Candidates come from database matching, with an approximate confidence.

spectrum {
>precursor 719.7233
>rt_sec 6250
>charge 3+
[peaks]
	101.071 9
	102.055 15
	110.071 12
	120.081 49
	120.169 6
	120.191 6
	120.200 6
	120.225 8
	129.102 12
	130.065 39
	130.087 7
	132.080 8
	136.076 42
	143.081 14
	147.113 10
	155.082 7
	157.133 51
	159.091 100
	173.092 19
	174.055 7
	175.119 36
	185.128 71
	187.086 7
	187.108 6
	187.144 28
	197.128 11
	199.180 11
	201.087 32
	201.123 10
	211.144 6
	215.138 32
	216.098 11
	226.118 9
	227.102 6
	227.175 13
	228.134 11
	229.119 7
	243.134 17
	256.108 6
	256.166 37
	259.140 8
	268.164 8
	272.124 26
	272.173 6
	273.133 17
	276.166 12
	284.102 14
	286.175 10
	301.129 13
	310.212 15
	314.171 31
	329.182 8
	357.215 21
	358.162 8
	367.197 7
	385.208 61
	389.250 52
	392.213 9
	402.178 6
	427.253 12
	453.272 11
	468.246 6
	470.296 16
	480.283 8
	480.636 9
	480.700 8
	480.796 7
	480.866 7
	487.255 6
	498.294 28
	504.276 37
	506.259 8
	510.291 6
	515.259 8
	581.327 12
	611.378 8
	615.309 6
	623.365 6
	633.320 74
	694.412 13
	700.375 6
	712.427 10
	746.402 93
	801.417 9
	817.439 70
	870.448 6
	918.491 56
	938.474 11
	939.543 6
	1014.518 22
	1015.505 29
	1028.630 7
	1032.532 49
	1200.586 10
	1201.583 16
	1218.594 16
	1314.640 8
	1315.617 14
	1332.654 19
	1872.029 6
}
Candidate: LAAEILTLNWNTALEDLTR
Match confidence: confident, 99%
Alternatives: none
Modified residues: none
Theoretical neutral mass: 2156.1477 Da
Precursor mass error: +0.2 ppm
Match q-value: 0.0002
Organism: Drosophila melanogaster
Observed mass: 2156.148 Da
Order not fixed by the main ion series: L1-A2
Peaks accounted for: 102.055 (imm E); 143.081 (AA internal); 155.082 (TA-H2O internal); 157.133 (a2); 159.091 (imm W); 173.092 (TA internal); 175.119 (y1); 185.128 (b2); 187.144 (LT-CO internal); 197.128 (LT-H2O internal); 199.180 (IL-CO internal); 201.087 (AE internal); 201.123 (DL-CO internal); 215.138 (LT internal); 216.098 (NT internal); 227.175 (IL internal); 228.134 (LN internal); 229.119 (DL internal); 243.134 (EI internal); 256.166 (b3); 259.140 (y2-NH3); 268.164 (TAL-H2O internal); 272.124 (AAE internal); 273.133 (NW-CO internal); 276.166 (y2); 286.175 (TAL internal); 301.129 (NW internal); 314.171 (AEI internal); 329.182 (TLN internal); 357.215 (a4); 358.162 (LED internal); 367.197 (b4-H2O); 385.208 (b4); 389.250 (y3); 402.178 (WNT internal); 427.253 (AEIL internal); 470.296 (a5); 480.283 (b5-H2O); 487.255 (y4-NH3); 498.294 (b5); 504.276 (y4); 515.259 (TLNW internal); 611.378 (b6); 615.309 (y5-H2O); 633.320 (y5); 694.412 (b7-H2O); 712.427 (b7); 746.402 (y6); 817.439 (y7); 918.491 (y8); 939.543 (b9); 1014.518 (y9-H2O); 1015.505 (y9-NH3); 1032.532 (y9); 1200.586 (y10-H2O); 1201.583 (y10-NH3); 1218.594 (y10); 1314.640 (y11-H2O); 1315.617 (y11-NH3); 1332.654 (y11)

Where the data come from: The sample originates from Drosophila melanogaster. The peptides result from digestion with trypsin. Instrument: Q Exactive; fragmentation: HCD.